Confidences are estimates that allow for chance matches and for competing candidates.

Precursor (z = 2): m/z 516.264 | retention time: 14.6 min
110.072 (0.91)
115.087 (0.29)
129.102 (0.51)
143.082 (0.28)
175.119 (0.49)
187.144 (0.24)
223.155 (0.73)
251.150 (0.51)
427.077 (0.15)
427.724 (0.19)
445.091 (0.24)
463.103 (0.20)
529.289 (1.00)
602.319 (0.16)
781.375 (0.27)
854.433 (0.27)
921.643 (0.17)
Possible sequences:
  HLHDPAWR - probable
PTMs: none | Theoretical neutral mass: 1030.5097 Da | Bonds covered: 3 of 7 | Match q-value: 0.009 | Species: Homo sapiens | Residues the ladder does not order: H1-L2, H3-D4, P5-W7
Fragment ions: y4 529.289 | imm(H) 110.072 | a2 223.155 | b2 251.150 | y1 175.119 | y6 781.375

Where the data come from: Species: Homo sapiens. Conditions of this sample: strain: HepG2; material: cells; genotype: FLAG-tagged Fam20C overexpression; extract: anti-FLAG immunoprecipitation, in-gel digest. The digesting enzyme was trypsin. Instrument: Q Exactive (fragmentation by HCD).